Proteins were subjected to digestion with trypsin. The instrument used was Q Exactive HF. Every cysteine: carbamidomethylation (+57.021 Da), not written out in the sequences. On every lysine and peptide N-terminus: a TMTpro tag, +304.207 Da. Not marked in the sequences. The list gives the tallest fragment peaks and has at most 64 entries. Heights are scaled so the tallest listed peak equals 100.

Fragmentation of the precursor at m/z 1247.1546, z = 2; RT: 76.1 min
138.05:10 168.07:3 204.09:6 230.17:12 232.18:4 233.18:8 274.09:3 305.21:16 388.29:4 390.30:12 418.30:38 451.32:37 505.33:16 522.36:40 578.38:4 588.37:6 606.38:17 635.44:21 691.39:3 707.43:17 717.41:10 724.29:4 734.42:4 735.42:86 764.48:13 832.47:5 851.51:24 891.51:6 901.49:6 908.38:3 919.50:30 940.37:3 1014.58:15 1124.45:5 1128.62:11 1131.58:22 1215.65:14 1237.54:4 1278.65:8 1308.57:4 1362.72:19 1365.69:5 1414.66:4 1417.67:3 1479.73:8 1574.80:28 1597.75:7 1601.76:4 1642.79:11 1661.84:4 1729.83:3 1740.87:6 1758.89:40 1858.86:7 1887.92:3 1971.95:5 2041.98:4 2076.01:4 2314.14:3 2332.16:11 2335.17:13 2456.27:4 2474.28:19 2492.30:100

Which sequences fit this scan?
LSTEPSPDFSNYSEIAK
Chance of being right: 99%

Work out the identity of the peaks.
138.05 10 ?
168.07 3 ?
204.09 6 ?
230.17 12 ?
232.18 4 ?
233.18 8 ?
274.09 3 ?
305.21 16 tag ion
388.29 4 ?
390.30 12 a1
418.30 38 b1
451.32 37 y1
505.33 16 b2
522.36 40 y2
578.38 4 a3
588.37 6 b3-18
606.38 17 b3
635.44 21 y3
691.39 3 ?
707.43 17 a4
717.41 10 b4-18
724.29 4 int. PDFSNY
734.42 4 ?
735.42 86 b4
764.48 13 y4
832.47 5 b5
851.51 24 y5
891.51 6 a6
901.49 6 b6-18
908.38 3 ?
919.50 30 b6
940.37 3 ?
1014.58 15 y6
1124.45 5 ?
1128.62 11 y7
1131.58 22 b8
1215.65 14 y8
1237.54 4 ?
1278.65 8 b9
1308.57 4 ?
1362.72 19 y9
1365.69 5 b10
1414.66 4 ?
1417.67 3 ?
1479.73 8 b11
1574.80 28 y11
1597.75 7 ?
1601.76 4 ?
1642.79 11 b12
1661.84 4 y12
1729.83 3 b13
1740.87 6 y13-18
1758.89 40 y13
1858.86 7 b14
1887.92 3 y14
1971.95 5 b15
2041.98 4 ?
2076.01 4 y16
2314.14 3 ?
2332.16 11 ?
2335.17 13 ?
2456.27 4 ?
2474.28 19 ?
2492.30 100 ?

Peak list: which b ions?
b1, b2, b3, b4, b5, b6, b8, b9, b10, b11, b12, b13, b14 and b15.

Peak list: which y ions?
y1, y2, y3, y4, y5, y6, y7, y8, y9, y11, y12, y13, y14 and y16.

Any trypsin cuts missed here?
Missed cleavages: none.

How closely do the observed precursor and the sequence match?
The computed m/z is 1247.1539; the error is therefore +0.6 ppm.